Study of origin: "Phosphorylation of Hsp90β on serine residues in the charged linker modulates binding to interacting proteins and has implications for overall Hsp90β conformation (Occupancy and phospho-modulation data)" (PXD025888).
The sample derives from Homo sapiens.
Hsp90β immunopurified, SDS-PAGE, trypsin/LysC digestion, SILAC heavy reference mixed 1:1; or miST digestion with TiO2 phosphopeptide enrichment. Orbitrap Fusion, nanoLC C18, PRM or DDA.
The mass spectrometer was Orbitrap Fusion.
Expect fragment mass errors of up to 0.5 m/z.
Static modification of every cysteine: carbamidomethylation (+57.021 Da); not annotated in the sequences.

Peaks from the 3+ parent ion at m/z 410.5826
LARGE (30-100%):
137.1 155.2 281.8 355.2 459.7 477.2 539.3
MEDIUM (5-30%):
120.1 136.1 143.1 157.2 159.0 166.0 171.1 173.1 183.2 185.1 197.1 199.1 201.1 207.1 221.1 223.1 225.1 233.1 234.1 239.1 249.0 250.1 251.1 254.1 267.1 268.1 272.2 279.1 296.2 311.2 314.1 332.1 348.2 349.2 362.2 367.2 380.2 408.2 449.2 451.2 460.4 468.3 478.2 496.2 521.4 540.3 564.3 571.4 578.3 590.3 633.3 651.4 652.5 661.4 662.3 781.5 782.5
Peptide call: TPLHEIALSIK[+8.0142] (prob. 99%)
Molecular formula: C50[13C]6H96N12[15N]2O16
Measured neutral mass: 1228.726 Da
Order not fixed by the main ion series: T1-P2
Labelled peaks: 137.1 -> y1-H2O | 155.2 -> y1 | 171.1 -> a2 | 199.1 -> b2 | 225.1 -> b4²⁺ | 251.1 -> y2-NH3 | 268.1 -> y2 | 355.2 -> y3 | 449.2 -> b4 | 459.7 -> y8²⁺ | 468.3 -> y4 | 539.3 -> y5 | 540.3 -> y5 13C | 578.3 -> b5 | 652.5 -> y6 | 781.5 -> y7 | 782.5 -> y7 13C